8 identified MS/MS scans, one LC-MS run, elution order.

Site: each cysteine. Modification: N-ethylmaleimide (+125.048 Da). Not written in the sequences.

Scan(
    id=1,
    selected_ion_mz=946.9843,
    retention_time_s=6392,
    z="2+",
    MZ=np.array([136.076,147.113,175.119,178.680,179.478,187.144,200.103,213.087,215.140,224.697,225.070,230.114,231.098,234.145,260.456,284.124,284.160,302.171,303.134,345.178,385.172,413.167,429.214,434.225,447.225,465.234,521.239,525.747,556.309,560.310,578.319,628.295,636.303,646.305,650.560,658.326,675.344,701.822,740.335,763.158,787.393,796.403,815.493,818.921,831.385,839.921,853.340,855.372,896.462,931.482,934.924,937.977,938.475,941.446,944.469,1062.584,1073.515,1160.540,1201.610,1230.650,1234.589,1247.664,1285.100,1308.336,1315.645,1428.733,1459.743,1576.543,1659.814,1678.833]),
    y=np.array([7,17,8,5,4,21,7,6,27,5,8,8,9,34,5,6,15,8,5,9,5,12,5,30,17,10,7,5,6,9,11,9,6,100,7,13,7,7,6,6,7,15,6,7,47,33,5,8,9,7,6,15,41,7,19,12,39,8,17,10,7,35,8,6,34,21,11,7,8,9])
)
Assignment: TLSYLNKELGQPDAESK (0.99)
Formula: C82H133N21O30; Theoretical neutral mass: 1891.9527 Da
Fragment annotation: 646.305 -> y6+; 831.385 -> y8+; 938.475 -> precursor-NH3++; 1073.515 -> y10+; 1247.664 -> b11+; 234.145 -> y2+; 1315.645 -> y12+; 839.921 -> y15++; 434.225 -> y4+; 215.140 -> b2+; 1428.733 -> y13+; 187.144 -> a2+; 944.469 -> y9+; 147.113 -> y1+; 1201.610 -> y11+; 447.225 -> b4-H2O+; 796.403 -> y14++; 937.977 -> precursor-H2O++; 284.160 -> b3-H2O+; 658.326 -> y12++; 413.167 -> internal PDAE; 1062.584 -> b9+; 578.319 -> b5+; 1459.743 -> b13+; 465.234 -> b4+; 1678.833 -> y15+; 896.462 -> y16++; 345.178 -> y3-H2O+; 560.310 -> b10++; 628.295 -> y6-H2O+; 302.171 -> b3+; 1659.814 -> b15+; 931.482 -> b8-H2O+; 136.076 -> imm. Y; 787.393 -> y14-H2O++; 213.087 -> internal PD; 284.124 -> internal PDA

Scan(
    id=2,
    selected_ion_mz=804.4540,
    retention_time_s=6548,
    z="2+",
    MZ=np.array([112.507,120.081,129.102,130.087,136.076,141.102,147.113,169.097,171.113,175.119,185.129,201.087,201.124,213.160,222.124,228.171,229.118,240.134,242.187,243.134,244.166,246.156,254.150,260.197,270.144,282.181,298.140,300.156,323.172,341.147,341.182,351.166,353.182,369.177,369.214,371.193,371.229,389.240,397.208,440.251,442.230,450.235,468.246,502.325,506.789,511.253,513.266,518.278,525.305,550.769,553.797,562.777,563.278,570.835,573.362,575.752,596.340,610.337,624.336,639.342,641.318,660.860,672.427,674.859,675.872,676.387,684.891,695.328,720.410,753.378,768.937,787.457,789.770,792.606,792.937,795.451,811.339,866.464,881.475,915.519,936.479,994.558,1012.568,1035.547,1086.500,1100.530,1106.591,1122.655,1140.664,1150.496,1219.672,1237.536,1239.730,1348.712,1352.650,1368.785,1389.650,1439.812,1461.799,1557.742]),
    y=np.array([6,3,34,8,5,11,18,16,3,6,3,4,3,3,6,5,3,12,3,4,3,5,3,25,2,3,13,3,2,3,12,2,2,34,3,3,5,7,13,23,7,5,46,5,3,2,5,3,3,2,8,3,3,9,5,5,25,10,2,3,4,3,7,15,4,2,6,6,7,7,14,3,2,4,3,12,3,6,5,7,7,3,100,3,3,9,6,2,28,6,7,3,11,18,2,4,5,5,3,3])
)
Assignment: APAEVKPGADVALEIK (0.99)
Formula: C72H122N18O23; Theoretical neutral mass: 1606.8930 Da
Fragment annotation: 1012.568 -> y10+; 468.246 -> b5+; 129.102 -> y1-H2O+; 369.177 -> b4+; 1140.664 -> y11+; 260.197 -> y2+; 596.340 -> b6+; 440.251 -> a5+; 1348.712 -> b14+; 147.113 -> y1+; 169.097 -> b2+; 674.859 -> b14++; 768.937 -> y15++; 298.140 -> internal PAE; 397.208 -> internal PAEV; 240.134 -> b3+; 341.182 -> a4+; 795.451 -> precursor-H2O++; 141.102 -> a2+; 1239.730 -> y12+; 610.337 -> b13++; 570.835 -> y11++; 553.797 -> b12++; 130.087 -> y1-NH3+; 389.240 -> y3+; 936.479 -> b10+; 915.519 -> y9+; 672.427 -> y6+; 720.410 -> y14++; 1219.672 -> b13+; 684.891 -> y13++; 1106.591 -> b12+; 222.124 -> b3-H2O+; 450.235 -> b5-H2O+; 502.325 -> y4+; 1439.812 -> y14+; 371.229 -> y3-H2O+; 573.362 -> y5+; 228.171 -> internal VK; 1368.785 -> y13+; 201.087 -> internal AE; 243.134 -> internal LE; 201.124 -> internal EV-CO; 171.113 -> internal VA; 525.305 -> internal PAEVK; 506.789 -> y10++; 229.118 -> internal EV; 994.558 -> y10-H2O+; 1461.799 -> b15+; 300.156 -> internal AEV; 787.457 -> y7+; 518.278 -> b11++; 1035.547 -> b11+; 185.129 -> internal AL; 242.187 -> y2-H2O+; 341.147 -> internal PGAD; 511.253 -> internal PGADVA; 351.166 -> b4-H2O+; 1122.655 -> y11-H2O+

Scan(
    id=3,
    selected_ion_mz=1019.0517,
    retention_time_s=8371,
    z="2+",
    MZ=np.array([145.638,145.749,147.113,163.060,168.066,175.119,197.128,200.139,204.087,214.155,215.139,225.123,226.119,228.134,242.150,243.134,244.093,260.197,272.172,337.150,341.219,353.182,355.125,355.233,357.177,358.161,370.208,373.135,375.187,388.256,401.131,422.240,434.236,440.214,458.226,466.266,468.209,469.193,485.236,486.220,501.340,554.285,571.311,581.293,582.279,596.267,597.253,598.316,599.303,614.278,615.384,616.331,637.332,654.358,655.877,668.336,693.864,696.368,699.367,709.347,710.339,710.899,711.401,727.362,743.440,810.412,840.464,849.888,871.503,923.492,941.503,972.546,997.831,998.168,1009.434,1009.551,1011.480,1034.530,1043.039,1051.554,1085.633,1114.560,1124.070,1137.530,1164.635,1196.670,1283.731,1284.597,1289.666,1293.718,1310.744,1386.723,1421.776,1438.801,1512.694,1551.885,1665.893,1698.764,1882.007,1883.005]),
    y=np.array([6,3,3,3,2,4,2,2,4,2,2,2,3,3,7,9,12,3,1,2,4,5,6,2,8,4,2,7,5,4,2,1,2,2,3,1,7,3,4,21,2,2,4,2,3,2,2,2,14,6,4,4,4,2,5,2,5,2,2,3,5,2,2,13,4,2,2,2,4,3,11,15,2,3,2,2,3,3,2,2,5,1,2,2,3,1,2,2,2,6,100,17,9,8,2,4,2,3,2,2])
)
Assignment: IEDQLQPQITQQNLQLK (0.99)
Formula: C88H149N25O30; Theoretical neutral mass: 2036.0902 Da; Protein: Dolichyl-P-Man:Man5GlcNAc2-PP-dolichol alpha-1,3-mannosyltransferase Alg3 (Alg3, Q27333)
Fragment annotation: 1310.744 -> y11+; 486.220 -> b4+; 972.546 -> y8+; 599.303 -> b5+; 727.362 -> b6+; 244.093 -> internal DQ; 243.134 -> b2+; 1421.776 -> y12-NH3+; 1438.801 -> y12+; 357.177 -> internal DQL; 373.135 -> internal EDQ; 468.209 -> b4-H2O+; 242.150 -> internal QL; 1293.718 -> y11-NH3+; 355.125 -> internal EDQ-H2O; 655.877 -> y11++; 710.339 -> b6-NH3+; 1085.633 -> y9+; 358.161 -> b3+; 571.311 -> a5+; 615.384 -> y5+; 485.236 -> internal DQLQ; 743.440 -> y6+; 871.503 -> y7+; 1551.885 -> y13+; 388.256 -> y3+; 709.347 -> b6-H2O+; 260.197 -> y2+; 147.113 -> y1+; 458.226 -> a4+; 582.279 -> b5-NH3+; 469.193 -> b4-NH3+; 226.119 -> internal QP; 228.134 -> internal NL; 370.208 -> internal QLQ; 581.293 -> b5-H2O+; 215.139 -> a2+; 200.139 -> internal NL-CO; 696.368 -> internal PQITQQ; 501.340 -> y4+; 355.233 -> internal LQL; 699.367 -> a6+; 711.401 -> y12-H2O++ 13C; 710.899 -> y12-H2O++; 225.123 -> b2-H2O+; 214.155 -> internal QL-CO; 1196.670 -> y10-NH3+

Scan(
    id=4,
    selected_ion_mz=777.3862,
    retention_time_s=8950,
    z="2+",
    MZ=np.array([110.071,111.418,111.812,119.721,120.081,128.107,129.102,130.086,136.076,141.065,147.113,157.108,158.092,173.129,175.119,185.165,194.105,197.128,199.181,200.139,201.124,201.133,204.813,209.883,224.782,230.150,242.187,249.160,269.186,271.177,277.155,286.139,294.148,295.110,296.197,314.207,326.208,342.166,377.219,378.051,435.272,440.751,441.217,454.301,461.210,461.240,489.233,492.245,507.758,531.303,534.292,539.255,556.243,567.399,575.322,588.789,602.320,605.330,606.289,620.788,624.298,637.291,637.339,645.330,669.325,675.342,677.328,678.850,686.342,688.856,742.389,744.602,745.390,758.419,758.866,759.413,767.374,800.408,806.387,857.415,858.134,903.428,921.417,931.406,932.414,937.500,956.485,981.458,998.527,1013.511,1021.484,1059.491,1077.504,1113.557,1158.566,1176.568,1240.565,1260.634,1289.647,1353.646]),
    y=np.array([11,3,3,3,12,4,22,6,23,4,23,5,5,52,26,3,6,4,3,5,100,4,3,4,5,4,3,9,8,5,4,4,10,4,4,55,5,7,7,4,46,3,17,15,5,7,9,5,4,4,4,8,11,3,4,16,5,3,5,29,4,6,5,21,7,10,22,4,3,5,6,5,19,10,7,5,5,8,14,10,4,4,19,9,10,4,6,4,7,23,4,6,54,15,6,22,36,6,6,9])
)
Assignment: SLLYGVDHIDFM(+15.99)K (0.99)
Formula: C71H108N16O21S; Theoretical neutral mass: 1552.7596 Da; Protein: Presequence protease, mitochondrial (CG3107, Q9V9E3)
Fragment annotation: 201.124 -> b2+; 314.207 -> b3+; 1077.504 -> y9+; 173.129 -> a2+; 1240.565 -> y10+; 620.788 -> y10++; 147.113 -> y1+; 1013.511 -> y9-CH4SO+; 136.076 -> imm. Y; 129.102 -> y1-H2O+; 677.328 -> y11++; 1176.568 -> y10-CH4SO+; 645.330 -> y11-CH4SO++; 745.390 -> precursor-CH4SO++; 921.417 -> y7+; 441.217 -> y3+; 588.789 -> y10-CH4SO++; 1113.557 -> b10+; 806.387 -> y6+; 120.081 -> imm. F; 110.071 -> imm. H; 556.243 -> y4+; 294.148 -> y2+; 857.415 -> y7-CH4SO+; 1353.646 -> y11+; 249.160 -> internal LY-CO; 539.255 -> y9++; 669.325 -> y5+; 377.219 -> y3-CH4SO+; 998.527 -> b9+; 1059.491 -> y9-H2O+; 1289.647 -> y11-CH4SO+; 742.389 -> y6-CH4SO+; 1260.634 -> b11+; 130.086 -> y1-NH3+; 956.485 -> y8-CH4SO+; 461.210 -> y7++; 492.245 -> y4-CH4SO+; 296.197 -> b3-H2O+; 230.150 -> y2-CH4SO+; 277.155 -> internal LY; 534.292 -> b5+; 295.110 -> internal FM(+15.99); 605.330 -> y5-CH4SO+

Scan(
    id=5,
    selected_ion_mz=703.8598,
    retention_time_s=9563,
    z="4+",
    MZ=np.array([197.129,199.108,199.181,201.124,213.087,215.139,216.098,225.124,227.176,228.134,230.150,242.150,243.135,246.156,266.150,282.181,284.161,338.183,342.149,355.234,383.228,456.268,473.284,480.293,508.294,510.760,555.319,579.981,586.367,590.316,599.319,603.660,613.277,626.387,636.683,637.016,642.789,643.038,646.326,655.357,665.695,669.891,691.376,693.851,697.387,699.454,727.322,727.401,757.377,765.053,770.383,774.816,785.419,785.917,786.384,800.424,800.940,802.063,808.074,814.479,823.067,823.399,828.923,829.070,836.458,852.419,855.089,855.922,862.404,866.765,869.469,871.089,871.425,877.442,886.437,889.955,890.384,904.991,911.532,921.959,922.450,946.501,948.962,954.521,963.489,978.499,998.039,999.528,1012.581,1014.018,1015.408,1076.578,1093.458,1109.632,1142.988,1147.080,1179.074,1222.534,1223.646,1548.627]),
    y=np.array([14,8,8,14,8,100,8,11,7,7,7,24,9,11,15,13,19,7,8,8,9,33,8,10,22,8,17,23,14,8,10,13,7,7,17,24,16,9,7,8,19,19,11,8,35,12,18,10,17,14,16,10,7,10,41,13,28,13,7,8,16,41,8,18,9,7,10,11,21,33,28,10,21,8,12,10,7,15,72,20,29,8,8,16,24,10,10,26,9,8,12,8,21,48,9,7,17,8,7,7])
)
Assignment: TLLQSGGEAIADDSDRHPLAAISSLM(+15.99)K (0.90)
Formula: C118H198N34O43S; Theoretical neutral mass: 2811.4073 Da; Protein: APC-like, isoform A (Apc, Q9VAS9)
Fragment annotation: 215.139 -> b2+; 866.765 -> y25+++; 921.959 -> y17++; 829.070 -> y24+++; 757.377 -> y22+++; 1179.074 -> y23++; 197.129 -> b2-H2O+; 282.181 -> internal PLA; 886.437 -> y16++; 889.955 -> y17-CH4SO++; 978.499 -> y18++; 836.458 -> y8+; 1014.018 -> y19++; 877.442 -> y16-H2O++; 355.234 -> internal LLQ; 946.501 -> y18-CH4SO++; 828.923 -> y15++; 1147.080 -> y23-CH4SO++; 230.150 -> y2-CH4SO+
Looks chimeric with: ISVAHFDTKPTPDIINALR, 3+, precursor 703.39. Ions: 201.124 -> b2+; 473.284 -> y4+; 586.367 -> y5+; 655.357 -> b6+; 699.454 -> y6+; 770.383 -> b7+; 814.479 -> y7+; 911.532 -> y8+; 999.528 -> b9+; 1012.581 -> y9+; 1109.632 -> y10+

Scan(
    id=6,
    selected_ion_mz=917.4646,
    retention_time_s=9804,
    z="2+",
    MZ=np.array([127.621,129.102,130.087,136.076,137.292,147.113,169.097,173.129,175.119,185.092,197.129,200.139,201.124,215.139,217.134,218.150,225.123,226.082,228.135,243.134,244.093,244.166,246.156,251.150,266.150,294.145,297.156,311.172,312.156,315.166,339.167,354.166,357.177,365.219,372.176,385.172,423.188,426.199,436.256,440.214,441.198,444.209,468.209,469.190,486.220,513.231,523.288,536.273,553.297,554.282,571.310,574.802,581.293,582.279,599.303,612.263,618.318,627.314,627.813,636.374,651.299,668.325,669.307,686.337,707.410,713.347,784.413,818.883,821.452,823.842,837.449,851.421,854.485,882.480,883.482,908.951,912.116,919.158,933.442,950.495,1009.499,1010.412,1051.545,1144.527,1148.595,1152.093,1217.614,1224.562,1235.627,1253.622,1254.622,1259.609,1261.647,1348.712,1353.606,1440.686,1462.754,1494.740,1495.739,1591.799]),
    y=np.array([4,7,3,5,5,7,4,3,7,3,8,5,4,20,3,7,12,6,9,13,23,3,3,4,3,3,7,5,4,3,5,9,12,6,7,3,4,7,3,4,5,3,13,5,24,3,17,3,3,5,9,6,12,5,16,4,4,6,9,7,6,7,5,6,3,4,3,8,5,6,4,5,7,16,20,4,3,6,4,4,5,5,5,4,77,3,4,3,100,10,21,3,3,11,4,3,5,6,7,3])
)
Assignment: EIENISPTENAISAFAK (0.99)
Formula: C80H128N20O29; Theoretical neutral mass: 1832.9156 Da; Protein: FI07923p (Karybeta3, Q9VN44)
Fragment annotation: 1235.627 -> y12+; 1148.595 -> y11+; 486.220 -> b4+; 244.093 -> internal EN; 215.139 -> a2+; 523.288 -> y5+; 599.303 -> b5+; 243.134 -> b2+; 468.209 -> b4-H2O+; 581.293 -> b5-H2O+; 225.123 -> b2-H2O+; 357.177 -> internal IEN; 1348.712 -> y13+; 228.135 -> internal NI; 571.310 -> a5+; 354.166 -> b3-H2O+; 297.156 -> internal NIS-H2O; 218.150 -> y2+; 372.176 -> b3+; 147.113 -> y1+; 668.325 -> b6-H2O+; 129.102 -> y1-H2O+; 636.374 -> y6+; 226.082 -> internal EN-H2O; 686.337 -> b6+; 365.219 -> y3+; 574.802 -> y11++; 1051.545 -> y10+; 1462.754 -> y14+; 200.139 -> y2-H2O+; 669.307 -> b6-NH3+; 821.452 -> y8+; 339.167 -> internal IEN-H2O; 582.279 -> b5-NH3+; 469.190 -> b4-NH3+; 1217.614 -> y12-H2O+; 908.951 -> precursor-NH3++; 201.124 -> y2-NH3+; 950.495 -> y9+; 618.318 -> y12++; 436.256 -> y4+; 315.166 -> internal NIS; 707.410 -> y7+; 1591.799 -> y15+; 513.231 -> internal PTENA; 444.209 -> internal ENIS; 130.087 -> y1-NH3+; 185.092 -> internal SP
Looks chimeric with: SSRPALNGVPAQEGEPFGDEALTFTR, 3+, precursor 916.12. Ions: 175.119 -> y1+; 837.449 -> y7+; 882.480 -> b9+; 1009.499 -> y9+; 1253.622 -> y11+

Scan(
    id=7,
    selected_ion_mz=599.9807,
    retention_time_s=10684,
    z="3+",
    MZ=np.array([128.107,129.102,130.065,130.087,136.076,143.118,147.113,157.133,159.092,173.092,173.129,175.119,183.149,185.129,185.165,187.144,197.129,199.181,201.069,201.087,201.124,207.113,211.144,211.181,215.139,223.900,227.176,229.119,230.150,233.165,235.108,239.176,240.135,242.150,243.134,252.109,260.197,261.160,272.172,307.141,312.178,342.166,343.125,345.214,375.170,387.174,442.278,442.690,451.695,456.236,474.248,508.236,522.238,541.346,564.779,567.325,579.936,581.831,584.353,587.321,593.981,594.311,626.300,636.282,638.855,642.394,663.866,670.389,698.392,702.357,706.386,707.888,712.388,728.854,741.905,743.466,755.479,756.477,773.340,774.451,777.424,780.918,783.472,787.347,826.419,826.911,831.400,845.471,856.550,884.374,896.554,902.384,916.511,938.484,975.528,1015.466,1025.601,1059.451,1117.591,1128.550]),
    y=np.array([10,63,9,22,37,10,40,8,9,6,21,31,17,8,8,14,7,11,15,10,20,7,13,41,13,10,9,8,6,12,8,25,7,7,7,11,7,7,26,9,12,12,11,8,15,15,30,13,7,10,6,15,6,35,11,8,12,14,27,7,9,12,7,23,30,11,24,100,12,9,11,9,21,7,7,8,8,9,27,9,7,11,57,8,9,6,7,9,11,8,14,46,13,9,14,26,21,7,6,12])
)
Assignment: RLTAVELLEHNFCK (0.99)
Formula: C80H128N22O23S; Theoretical neutral mass: 1796.9243 Da; Protein: Mitogen-activated protein kinase kinase kinase 4 (Mekk1, Q95YH7)
Fragment annotation: 670.389 -> b6+; 129.102 -> y1-H2O+; 783.472 -> b7+; 902.384 -> y6+; 147.113 -> y1+; 541.346 -> b5+; 638.855 -> b11++; 442.278 -> b4+; 773.340 -> y5+; 1015.466 -> y7+; 636.282 -> y4+; 130.087 -> y1-NH3+; 712.388 -> b12++; 1025.601 -> b9+; 201.124 -> internal VE-CO; 375.170 -> y2+; 387.174 -> y5++; 508.236 -> y7++; 581.831 -> b10++; 896.554 -> b8+; 187.144 -> internal LT-CO; 215.139 -> internal LT; 442.690 -> y6-H2O++; 1128.550 -> y8+; 594.311 -> precursor-NH3+++; 199.181 -> internal LL-CO; 642.394 -> a6+; 252.109 -> internal HN; 564.779 -> y8++; 227.176 -> internal LL; 593.981 -> precursor-H2O+++; 826.419 -> b13++; 229.119 -> internal VE; 755.479 -> a7+; 884.374 -> y6-H2O+; 243.134 -> internal EL; 197.129 -> internal LT-H2O; 451.695 -> y6++; 173.092 -> internal TA; 522.238 -> y3+

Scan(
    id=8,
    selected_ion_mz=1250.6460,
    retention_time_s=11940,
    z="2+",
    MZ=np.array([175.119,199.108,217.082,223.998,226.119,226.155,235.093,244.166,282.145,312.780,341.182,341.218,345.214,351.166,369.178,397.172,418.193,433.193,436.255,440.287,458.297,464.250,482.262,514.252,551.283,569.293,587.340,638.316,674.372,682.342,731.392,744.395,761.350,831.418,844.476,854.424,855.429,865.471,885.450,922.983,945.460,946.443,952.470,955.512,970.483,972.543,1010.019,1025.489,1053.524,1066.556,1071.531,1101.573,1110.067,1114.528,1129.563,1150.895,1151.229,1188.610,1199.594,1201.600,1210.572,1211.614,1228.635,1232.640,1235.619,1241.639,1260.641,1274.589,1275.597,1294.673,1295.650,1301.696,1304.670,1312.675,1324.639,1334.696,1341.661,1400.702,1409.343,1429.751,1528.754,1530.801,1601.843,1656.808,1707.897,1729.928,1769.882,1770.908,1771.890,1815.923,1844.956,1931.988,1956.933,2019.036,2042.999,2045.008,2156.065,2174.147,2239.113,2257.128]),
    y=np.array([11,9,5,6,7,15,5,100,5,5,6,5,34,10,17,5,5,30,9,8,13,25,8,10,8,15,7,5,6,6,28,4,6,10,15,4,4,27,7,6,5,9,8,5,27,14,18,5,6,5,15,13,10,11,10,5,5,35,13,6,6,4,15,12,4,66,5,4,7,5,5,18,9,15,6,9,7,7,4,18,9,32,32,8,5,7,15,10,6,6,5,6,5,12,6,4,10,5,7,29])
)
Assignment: (-17.03)-QGLSISSDKATQLSEQLGSELTPK (0.99)
Formula: C106H178N28O41; Theoretical neutral mass: 2499.2704 Da; Protein: Leucine-rich PPR motif-containing protein, mitochondrial (bsf, Q9VJ86)
Fragment annotation: 244.166 -> y2+; 1241.639 -> precursor-H2O++; 1188.610 -> y11+; 345.214 -> y3+; 1530.801 -> y14+; 1601.843 -> y15+; 2257.128 -> b22+; 731.392 -> y7+; 970.483 -> b10+; 865.471 -> y16++; 464.250 -> b5-H2O+; 1429.751 -> y13+; 1010.019 -> y19++; 1301.696 -> y12+; 369.178 -> b4+; 1769.882 -> b17+; 1312.675 -> b13+; 569.293 -> b6+; 226.155 -> y2-H2O+; 1071.531 -> b11+; 844.476 -> y8+; 972.543 -> y9+; 1101.573 -> y10+; 1199.594 -> b12+; 458.297 -> y4+; 2019.036 -> y19+; 1110.067 -> y21++; 351.166 -> b4-H2O+; 2156.065 -> b21+; 1528.754 -> b15+; 199.108 -> internal TP; 952.470 -> b10-H2O+; 551.283 -> b6-H2O+; 482.262 -> b5+; 440.287 -> y4-H2O+; 1656.808 -> b16+; 587.340 -> y5+; 885.450 -> b17++; 1729.928 -> y16+; 2239.113 -> b22-H2O+; 2042.999 -> b20+; 674.372 -> y6+; 1931.988 -> y18+; 1053.524 -> b11-H2O+; 922.983 -> y17++; 341.182 -> a4+; 955.512 -> y9-NH3+; 282.145 -> b3+; 1295.650 -> b13-NH3+; 418.193 -> internal SSDK; 217.082 -> internal SE; 1844.956 -> y17+; 1294.673 -> b13-H2O+; 1066.556 -> y20++; 638.316 -> b7-H2O+

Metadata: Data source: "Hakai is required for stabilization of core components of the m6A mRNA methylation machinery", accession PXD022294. The sample was obtained from Drosophila melanogaster. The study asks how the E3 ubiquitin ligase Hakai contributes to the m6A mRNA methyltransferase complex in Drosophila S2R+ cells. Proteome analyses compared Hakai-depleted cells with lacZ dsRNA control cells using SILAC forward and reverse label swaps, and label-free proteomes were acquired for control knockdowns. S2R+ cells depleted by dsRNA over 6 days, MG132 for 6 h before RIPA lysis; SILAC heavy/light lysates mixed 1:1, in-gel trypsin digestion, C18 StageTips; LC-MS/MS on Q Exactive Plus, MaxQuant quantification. The sample: strain: S2R+; material: cells; genotype: control knockdown (lacZ dsRNA). Digestion enzyme: trypsin. These are HCD spectra acquired on Q Exactive Plus.